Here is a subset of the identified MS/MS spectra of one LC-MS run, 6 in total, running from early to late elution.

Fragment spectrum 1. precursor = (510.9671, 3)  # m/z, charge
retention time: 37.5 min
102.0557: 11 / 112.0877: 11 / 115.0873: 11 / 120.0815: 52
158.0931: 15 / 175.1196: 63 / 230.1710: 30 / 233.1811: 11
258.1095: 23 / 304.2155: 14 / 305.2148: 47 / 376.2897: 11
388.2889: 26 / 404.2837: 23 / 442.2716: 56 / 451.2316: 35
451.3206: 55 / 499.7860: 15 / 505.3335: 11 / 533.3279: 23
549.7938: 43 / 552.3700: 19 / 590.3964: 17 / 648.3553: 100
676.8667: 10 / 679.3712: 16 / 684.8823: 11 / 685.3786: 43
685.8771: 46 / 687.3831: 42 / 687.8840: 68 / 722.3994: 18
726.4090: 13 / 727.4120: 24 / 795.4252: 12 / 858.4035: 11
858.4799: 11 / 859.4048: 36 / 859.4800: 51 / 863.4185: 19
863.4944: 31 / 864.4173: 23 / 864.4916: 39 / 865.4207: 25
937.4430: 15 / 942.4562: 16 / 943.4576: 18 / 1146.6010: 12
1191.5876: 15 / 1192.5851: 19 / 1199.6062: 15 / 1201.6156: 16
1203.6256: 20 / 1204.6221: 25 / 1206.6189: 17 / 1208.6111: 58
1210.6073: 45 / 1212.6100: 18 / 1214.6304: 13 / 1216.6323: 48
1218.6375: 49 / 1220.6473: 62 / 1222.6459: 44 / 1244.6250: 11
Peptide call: [TMTpro]-VEDFERK[TMTpro]
Confidence: 0.99
Bond coverage: 6 of 6
Protein match: Ectonucleoside triphosphate diphosphohydrolase 5 (Entpd5, Q9WUZ9)
Labelled peaks:
102.0557: 11 "imm. E" / 112.0877: 11 "imm. R-NH3" / 115.0873: 11 "unknown" / 120.0815: 52 "imm. F"
158.0931: 15 "unknown" / 175.1196: 63 "unknown" / 230.1710: 30 "unknown" / 233.1811: 11 "unknown"
258.1095: 23 "unknown" / 304.2155: 14 "y2^2" / 305.2148: 47 "cleaved tag" / 376.2897: 11 "a1"
388.2889: 26 "unknown" / 404.2837: 23 "b1" / 442.2716: 56 "y4^2" / 451.2316: 35 "unknown"
451.3206: 55 "y1" / 499.7860: 15 "y5^2" / 505.3335: 11 "a2" / 533.3279: 23 "b2"
549.7938: 43 "unknown" / 552.3700: 19 "unknown" / 590.3964: 17 "y2-NH3" / 648.3553: 100 "b3"
676.8667: 10 "unknown" / 679.3712: 16 "unknown" / 684.8823: 11 "unknown" / 685.3786: 43 "unknown"
685.8771: 46 "unknown" / 687.3831: 42 "unknown" / 687.8840: 68 "unknown" / 722.3994: 18 "unknown"
726.4090: 13 "unknown" / 727.4120: 24 "unknown" / 795.4252: 12 "b4" / 858.4035: 11 "unknown"
858.4799: 11 "unknown" / 859.4048: 36 "unknown" / 859.4800: 51 "unknown" / 863.4185: 19 "unknown"
863.4944: 31 "unknown" / 864.4173: 23 "unknown" / 864.4916: 39 "unknown" / 865.4207: 25 "unknown"
937.4430: 15 "unknown" / 942.4562: 16 "unknown" / 943.4576: 18 "unknown" / 1146.6010: 12 "unknown"
1191.5876: 15 "unknown" / 1192.5851: 19 "unknown" / 1199.6062: 15 "unknown" / 1201.6156: 16 "unknown"
1203.6256: 20 "unknown" / 1204.6221: 25 "unknown" / 1206.6189: 17 "unknown" / 1208.6111: 58 "unknown"
1210.6073: 45 "unknown" / 1212.6100: 18 "unknown" / 1214.6304: 13 "unknown" / 1216.6323: 48 "unknown"
1218.6375: 49 "unknown" / 1220.6473: 62 "unknown" / 1222.6459: 44 "unknown" / 1244.6250: 11 "unknown"

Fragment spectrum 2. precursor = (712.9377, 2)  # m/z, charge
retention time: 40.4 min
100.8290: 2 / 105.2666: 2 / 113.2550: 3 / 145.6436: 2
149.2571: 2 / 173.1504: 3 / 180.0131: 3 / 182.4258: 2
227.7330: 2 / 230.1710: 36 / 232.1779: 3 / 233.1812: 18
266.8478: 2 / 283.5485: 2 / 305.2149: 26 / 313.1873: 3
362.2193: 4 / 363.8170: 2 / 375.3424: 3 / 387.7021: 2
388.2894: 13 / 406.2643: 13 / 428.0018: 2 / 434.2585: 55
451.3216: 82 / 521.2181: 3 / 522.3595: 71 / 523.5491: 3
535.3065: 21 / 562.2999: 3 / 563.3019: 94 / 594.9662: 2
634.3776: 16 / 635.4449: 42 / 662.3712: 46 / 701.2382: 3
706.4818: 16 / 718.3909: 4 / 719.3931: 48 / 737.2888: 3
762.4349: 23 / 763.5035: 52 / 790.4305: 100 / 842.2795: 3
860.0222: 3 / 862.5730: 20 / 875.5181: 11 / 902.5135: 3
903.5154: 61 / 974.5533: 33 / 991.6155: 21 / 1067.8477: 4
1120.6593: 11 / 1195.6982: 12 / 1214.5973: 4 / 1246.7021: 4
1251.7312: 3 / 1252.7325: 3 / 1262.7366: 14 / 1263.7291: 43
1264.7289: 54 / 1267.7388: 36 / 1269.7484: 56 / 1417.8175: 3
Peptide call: [TMTpro]-EEVGALAK[TMTpro]
Confidence: 0.99
Bond coverage: 7 of 7
Protein match: Phenylalanine-4-hydroxylase (Pah, P16331)
Labelled peaks:
100.8290: 2 "unknown" / 105.2666: 2 "unknown" / 113.2550: 3 "unknown" / 145.6436: 2 "unknown"
149.2571: 2 "unknown" / 173.1504: 3 "unknown" / 180.0131: 3 "unknown" / 182.4258: 2 "unknown"
227.7330: 2 "unknown" / 230.1710: 36 "unknown" / 232.1779: 3 "unknown" / 233.1812: 18 "unknown"
266.8478: 2 "unknown" / 283.5485: 2 "unknown" / 305.2149: 26 "cleaved tag" / 313.1873: 3 "internal GALA"
362.2193: 4 "unknown" / 363.8170: 2 "unknown" / 375.3424: 3 "unknown" / 387.7021: 2 "unknown"
388.2894: 13 "unknown" / 406.2643: 13 "a1" / 428.0018: 2 "unknown" / 434.2585: 55 "b1"
451.3216: 82 "y1" / 521.2181: 3 "unknown" / 522.3595: 71 "y2" / 523.5491: 3 "unknown"
535.3065: 21 "a2" / 562.2999: 3 "unknown" / 563.3019: 94 "b2" / 594.9662: 2 "unknown"
634.3776: 16 "a3" / 635.4449: 42 "y3" / 662.3712: 46 "b3" / 701.2382: 3 "unknown"
706.4818: 16 "y4" / 718.3909: 4 "unknown" / 719.3931: 48 "b4" / 737.2888: 3 "unknown"
762.4349: 23 "a5" / 763.5035: 52 "y5" / 790.4305: 100 "b5" / 842.2795: 3 "unknown"
860.0222: 3 "unknown" / 862.5730: 20 "y6" / 875.5181: 11 "a6" / 902.5135: 3 "unknown"
903.5154: 61 "b6" / 974.5533: 33 "b7" / 991.6155: 21 "y7" / 1067.8477: 4 "unknown"
1120.6593: 11 "unknown" / 1195.6982: 12 "unknown" / 1214.5973: 4 "unknown" / 1246.7021: 4 "unknown"
1251.7312: 3 "unknown" / 1252.7325: 3 "unknown" / 1262.7366: 14 "unknown" / 1263.7291: 43 "unknown"
1264.7289: 54 "unknown" / 1267.7388: 36 "unknown" / 1269.7484: 56 "unknown" / 1417.8175: 3 "unknown"

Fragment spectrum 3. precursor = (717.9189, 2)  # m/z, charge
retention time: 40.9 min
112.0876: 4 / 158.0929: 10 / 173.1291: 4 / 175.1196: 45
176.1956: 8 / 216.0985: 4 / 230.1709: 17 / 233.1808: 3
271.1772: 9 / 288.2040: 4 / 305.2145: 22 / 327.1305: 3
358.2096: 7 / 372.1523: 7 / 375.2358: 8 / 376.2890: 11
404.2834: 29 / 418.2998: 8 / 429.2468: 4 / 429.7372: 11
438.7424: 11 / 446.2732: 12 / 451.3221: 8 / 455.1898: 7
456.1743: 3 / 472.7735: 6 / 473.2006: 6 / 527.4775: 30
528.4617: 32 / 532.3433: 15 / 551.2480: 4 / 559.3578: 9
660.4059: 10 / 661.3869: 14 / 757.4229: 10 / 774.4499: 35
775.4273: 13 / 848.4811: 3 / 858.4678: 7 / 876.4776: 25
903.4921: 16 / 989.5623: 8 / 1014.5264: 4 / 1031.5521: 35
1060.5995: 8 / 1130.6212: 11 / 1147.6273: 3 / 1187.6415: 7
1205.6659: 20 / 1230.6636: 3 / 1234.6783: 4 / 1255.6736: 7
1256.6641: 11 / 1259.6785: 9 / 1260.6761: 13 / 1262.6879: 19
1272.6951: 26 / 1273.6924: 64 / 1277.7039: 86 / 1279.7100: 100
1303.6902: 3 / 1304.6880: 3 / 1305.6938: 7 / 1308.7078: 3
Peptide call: [TMTpro]-VQENTIASLR
Confidence: 0.99
Bond coverage: 9 of 9
Protein match: Glycerophosphocholine phosphodiesterase GPCPD1 (Gpcpd1, Q8C0L9)
Labelled peaks:
112.0876: 4 "imm. R-NH3" / 158.0929: 10 "y1-NH3" / 173.1291: 4 "unknown" / 175.1196: 45 "y1"
176.1956: 8 "unknown" / 216.0985: 4 "unknown" / 230.1709: 17 "unknown" / 233.1808: 3 "unknown"
271.1772: 9 "y2-NH3" / 288.2040: 4 "y2" / 305.2145: 22 "cleaved tag" / 327.1305: 3 "unknown"
358.2096: 7 "y3-NH3" / 372.1523: 7 "internal QEN" / 375.2358: 8 "y3" / 376.2890: 11 "a1"
404.2834: 29 "b1" / 418.2998: 8 "unknown" / 429.2468: 4 "y4-NH3" / 429.7372: 11 "unknown"
438.7424: 11 "unknown" / 446.2732: 12 "y4" / 451.3221: 8 "unknown" / 455.1898: 7 "unknown"
456.1743: 3 "unknown" / 472.7735: 6 "unknown" / 473.2006: 6 "internal QENT" / 527.4775: 30 "unknown"
528.4617: 32 "unknown" / 532.3433: 15 "b2" / 551.2480: 4 "unknown" / 559.3578: 9 "y5"
660.4059: 10 "y6" / 661.3869: 14 "b3" / 757.4229: 10 "b4-H2O" / 774.4499: 35 "y7"
775.4273: 13 "b4" / 848.4811: 3 "a5" / 858.4678: 7 "b5-H2O" / 876.4776: 25 "b5"
903.4921: 16 "y8" / 989.5623: 8 "b6" / 1014.5264: 4 "y9-NH3" / 1031.5521: 35 "y9"
1060.5995: 8 "b7" / 1130.6212: 11 "unknown" / 1147.6273: 3 "b8" / 1187.6415: 7 "unknown"
1205.6659: 20 "unknown" / 1230.6636: 3 "unknown" / 1234.6783: 4 "unknown" / 1255.6736: 7 "unknown"
1256.6641: 11 "unknown" / 1259.6785: 9 "unknown" / 1260.6761: 13 "unknown" / 1262.6879: 19 "unknown"
1272.6951: 26 "unknown" / 1273.6924: 64 "unknown" / 1277.7039: 86 "unknown" / 1279.7100: 100 "unknown"
1303.6902: 3 "unknown" / 1304.6880: 3 "unknown" / 1305.6938: 7 "unknown" / 1308.7078: 3 "unknown"

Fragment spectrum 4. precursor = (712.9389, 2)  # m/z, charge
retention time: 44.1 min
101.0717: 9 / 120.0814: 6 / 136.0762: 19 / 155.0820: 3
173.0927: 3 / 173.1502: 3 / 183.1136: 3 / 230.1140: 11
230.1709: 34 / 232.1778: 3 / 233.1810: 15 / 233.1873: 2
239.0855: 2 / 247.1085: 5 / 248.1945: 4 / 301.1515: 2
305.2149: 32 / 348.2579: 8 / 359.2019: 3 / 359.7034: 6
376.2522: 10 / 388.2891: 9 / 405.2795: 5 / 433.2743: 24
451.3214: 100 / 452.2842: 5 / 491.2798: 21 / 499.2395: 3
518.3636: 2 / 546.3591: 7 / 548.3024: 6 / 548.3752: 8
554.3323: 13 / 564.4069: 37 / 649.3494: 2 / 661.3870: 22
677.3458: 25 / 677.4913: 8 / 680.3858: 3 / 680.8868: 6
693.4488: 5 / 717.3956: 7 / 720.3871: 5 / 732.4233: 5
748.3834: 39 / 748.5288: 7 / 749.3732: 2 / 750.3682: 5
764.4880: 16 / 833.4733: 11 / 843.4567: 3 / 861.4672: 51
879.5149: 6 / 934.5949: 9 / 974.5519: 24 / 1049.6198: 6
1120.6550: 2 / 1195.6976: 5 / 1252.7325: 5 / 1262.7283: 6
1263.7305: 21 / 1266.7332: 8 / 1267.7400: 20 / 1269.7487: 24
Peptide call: [TMTpro]-ADGEAILK[TMTpro]
Confidence: 0.99
Bond coverage: 7 of 7
Protein match: Spermine synthase (Sms, P97355)
Labelled peaks:
101.0717: 9 "unknown" / 120.0814: 6 "unknown" / 136.0762: 19 "unknown" / 155.0820: 3 "unknown"
173.0927: 3 "unknown" / 173.1502: 3 "unknown" / 183.1136: 3 "unknown" / 230.1140: 11 "unknown"
230.1709: 34 "unknown" / 232.1778: 3 "unknown" / 233.1810: 15 "unknown" / 233.1873: 2 "unknown"
239.0855: 2 "unknown" / 247.1085: 5 "unknown" / 248.1945: 4 "unknown" / 301.1515: 2 "unknown"
305.2149: 32 "cleaved tag" / 348.2579: 8 "a1" / 359.2019: 3 "unknown" / 359.7034: 6 "unknown"
376.2522: 10 "b1" / 388.2891: 9 "unknown" / 405.2795: 5 "unknown" / 433.2743: 24 "unknown"
451.3214: 100 "y1" / 452.2842: 5 "unknown" / 491.2798: 21 "b2" / 499.2395: 3 "unknown"
518.3636: 2 "unknown" / 546.3591: 7 "unknown" / 548.3024: 6 "b3" / 548.3752: 8 "unknown"
554.3323: 13 "unknown" / 564.4069: 37 "y2" / 649.3494: 2 "a4" / 661.3870: 22 "unknown"
677.3458: 25 "b4" / 677.4913: 8 "y3" / 680.3858: 3 "unknown" / 680.8868: 6 "unknown"
693.4488: 5 "unknown" / 717.3956: 7 "unknown" / 720.3871: 5 "a5" / 732.4233: 5 "unknown"
748.3834: 39 "b5" / 748.5288: 7 "y4" / 749.3732: 2 "unknown" / 750.3682: 5 "unknown"
764.4880: 16 "unknown" / 833.4733: 11 "a6" / 843.4567: 3 "b6-H2O" / 861.4672: 51 "b6"
879.5149: 6 "unknown" / 934.5949: 9 "y6" / 974.5519: 24 "b7" / 1049.6198: 6 "y7"
1120.6550: 2 "unknown" / 1195.6976: 5 "unknown" / 1252.7325: 5 "unknown" / 1262.7283: 6 "unknown"
1263.7305: 21 "unknown" / 1266.7332: 8 "unknown" / 1267.7400: 20 "unknown" / 1269.7487: 24 "unknown"

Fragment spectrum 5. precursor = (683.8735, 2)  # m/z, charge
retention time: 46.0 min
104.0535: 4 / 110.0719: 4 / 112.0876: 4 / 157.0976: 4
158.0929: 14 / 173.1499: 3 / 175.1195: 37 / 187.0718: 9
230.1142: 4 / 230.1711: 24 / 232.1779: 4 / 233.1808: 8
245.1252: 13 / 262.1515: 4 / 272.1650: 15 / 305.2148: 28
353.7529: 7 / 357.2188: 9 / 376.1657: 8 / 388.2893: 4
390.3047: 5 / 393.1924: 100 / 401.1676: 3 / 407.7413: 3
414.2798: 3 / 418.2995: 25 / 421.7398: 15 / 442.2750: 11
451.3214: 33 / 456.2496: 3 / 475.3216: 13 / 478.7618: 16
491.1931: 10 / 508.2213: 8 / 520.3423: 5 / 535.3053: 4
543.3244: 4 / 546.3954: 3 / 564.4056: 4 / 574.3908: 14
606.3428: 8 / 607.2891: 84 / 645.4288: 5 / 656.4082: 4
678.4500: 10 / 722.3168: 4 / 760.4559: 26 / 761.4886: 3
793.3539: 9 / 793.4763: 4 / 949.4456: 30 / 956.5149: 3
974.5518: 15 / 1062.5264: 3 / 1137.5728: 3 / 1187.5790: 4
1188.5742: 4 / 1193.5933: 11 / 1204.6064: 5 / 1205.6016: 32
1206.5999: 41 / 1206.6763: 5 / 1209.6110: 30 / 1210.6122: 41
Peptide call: [TMTpro]-IGVADVDMSR
Confidence: 0.99
Bond coverage: 9 of 9
Protein match: SPRY domain-containing protein 4 (Spryd4, Q91WK1)
Labelled peaks:
104.0535: 4 "imm. M" / 110.0719: 4 "unknown" / 112.0876: 4 "imm. R-NH3" / 157.0976: 4 "internal GV"
158.0929: 14 "y1-NH3" / 173.1499: 3 "unknown" / 175.1195: 37 "y1" / 187.0718: 9 "internal AD"
230.1142: 4 "unknown" / 230.1711: 24 "unknown" / 232.1779: 4 "unknown" / 233.1808: 8 "unknown"
245.1252: 13 "y2-NH3" / 262.1515: 4 "y2" / 272.1650: 15 "unknown" / 305.2148: 28 "cleaved tag"
353.7529: 7 "unknown" / 357.2188: 9 "unknown" / 376.1657: 8 "y3-NH3" / 388.2893: 4 "unknown"
390.3047: 5 "a1" / 393.1924: 100 "y3" / 401.1676: 3 "internal ADVD" / 407.7413: 3 "unknown"
414.2798: 3 "unknown" / 418.2995: 25 "b1" / 421.7398: 15 "unknown" / 442.2750: 11 "unknown"
451.3214: 33 "unknown" / 456.2496: 3 "unknown" / 475.3216: 13 "b2" / 478.7618: 16 "unknown"
491.1931: 10 "y4-NH3" / 508.2213: 8 "y4" / 520.3423: 5 "unknown" / 535.3053: 4 "unknown"
543.3244: 4 "unknown" / 546.3954: 3 "a3" / 564.4056: 4 "unknown" / 574.3908: 14 "b3"
606.3428: 8 "unknown" / 607.2891: 84 "y5" / 645.4288: 5 "b4" / 656.4082: 4 "unknown"
678.4500: 10 "unknown" / 722.3168: 4 "y6" / 760.4559: 26 "b5" / 761.4886: 3 "unknown"
793.3539: 9 "y7" / 793.4763: 4 "unknown" / 949.4456: 30 "y9" / 956.5149: 3 "unknown"
974.5518: 15 "b7" / 1062.5264: 3 "unknown" / 1137.5728: 3 "unknown" / 1187.5790: 4 "unknown"
1188.5742: 4 "unknown" / 1193.5933: 11 "unknown" / 1204.6064: 5 "unknown" / 1205.6016: 32 "unknown"
1206.5999: 41 "unknown" / 1206.6763: 5 "unknown" / 1209.6110: 30 "unknown" / 1210.6122: 41 "unknown"

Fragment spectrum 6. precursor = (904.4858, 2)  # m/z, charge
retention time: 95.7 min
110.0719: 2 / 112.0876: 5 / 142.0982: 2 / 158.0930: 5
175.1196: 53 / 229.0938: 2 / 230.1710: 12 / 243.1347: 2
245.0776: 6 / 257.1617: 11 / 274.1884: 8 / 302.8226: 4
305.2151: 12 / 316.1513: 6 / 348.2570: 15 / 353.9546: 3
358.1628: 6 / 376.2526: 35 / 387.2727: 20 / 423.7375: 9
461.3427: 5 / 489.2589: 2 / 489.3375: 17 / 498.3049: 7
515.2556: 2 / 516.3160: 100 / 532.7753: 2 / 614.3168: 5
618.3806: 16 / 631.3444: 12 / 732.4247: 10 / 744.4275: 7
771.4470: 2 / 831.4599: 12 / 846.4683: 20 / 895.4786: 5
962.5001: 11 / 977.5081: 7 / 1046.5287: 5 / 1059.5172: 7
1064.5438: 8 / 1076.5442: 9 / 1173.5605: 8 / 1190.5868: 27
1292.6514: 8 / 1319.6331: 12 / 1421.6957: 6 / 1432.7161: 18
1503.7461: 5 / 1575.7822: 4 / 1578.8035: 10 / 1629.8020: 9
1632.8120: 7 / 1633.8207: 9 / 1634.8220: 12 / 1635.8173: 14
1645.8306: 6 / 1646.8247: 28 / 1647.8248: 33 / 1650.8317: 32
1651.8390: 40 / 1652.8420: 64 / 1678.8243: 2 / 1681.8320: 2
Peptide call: [TMTpro]-ALENNMSLDEIVR
Confidence: 0.99
Bond coverage: 12 of 12
Protein match: Carbamoyl-phosphate synthase [ammonia], mitochondrial (Cps1, Q8C196)
Labelled peaks:
110.0719: 2 "unknown" / 112.0876: 5 "imm. R-NH3" / 142.0982: 2 "unknown" / 158.0930: 5 "y1-NH3"
175.1196: 53 "y1" / 229.0938: 2 "internal NN" / 230.1710: 12 "unknown" / 243.1347: 2 "internal LE"
245.0776: 6 "internal DE" / 257.1617: 11 "y2-NH3" / 274.1884: 8 "y2" / 302.8226: 4 "unknown"
305.2151: 12 "cleaved tag" / 316.1513: 6 "internal SLD" / 348.2570: 15 "a1" / 353.9546: 3 "unknown"
358.1628: 6 "internal LDE" / 376.2526: 35 "b1" / 387.2727: 20 "y3" / 423.7375: 9 "unknown"
461.3427: 5 "a2" / 489.2589: 2 "unknown" / 489.3375: 17 "b2" / 498.3049: 7 "y4-H2O"
515.2556: 2 "unknown" / 516.3160: 100 "y4" / 532.7753: 2 "unknown" / 614.3168: 5 "y5-NH3"
618.3806: 16 "b3" / 631.3444: 12 "y5" / 732.4247: 10 "b4" / 744.4275: 7 "y6"
771.4470: 2 "unknown" / 831.4599: 12 "y7" / 846.4683: 20 "b5" / 895.4786: 5 "parent-H2O^2"
962.5001: 11 "y8" / 977.5081: 7 "b6" / 1046.5287: 5 "b7-H2O" / 1059.5172: 7 "y9-NH3"
1064.5438: 8 "b7" / 1076.5442: 9 "y9" / 1173.5605: 8 "y10-NH3" / 1190.5868: 27 "y10"
1292.6514: 8 "b9" / 1319.6331: 12 "y11" / 1421.6957: 6 "b10" / 1432.7161: 18 "y12"
1503.7461: 5 "unknown" / 1575.7822: 4 "unknown" / 1578.8035: 10 "unknown" / 1629.8020: 9 "unknown"
1632.8120: 7 "unknown" / 1633.8207: 9 "unknown" / 1634.8220: 12 "unknown" / 1635.8173: 14 "unknown"
1645.8306: 6 "unknown" / 1646.8247: 28 "unknown" / 1647.8248: 33 "unknown" / 1650.8317: 32 "unknown"
1651.8390: 40 "unknown" / 1652.8420: 64 "unknown" / 1678.8243: 2 "unknown" / 1681.8320: 2 "unknown"

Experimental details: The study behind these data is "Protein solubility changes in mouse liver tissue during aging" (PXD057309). organism=Mus musculus. Recorded for this sample: run type: fraction series; material: liver; fraction: 31. The digestion used trypsin. Recorded with HCD fragmentation (instrument: Orbitrap Exploris 480).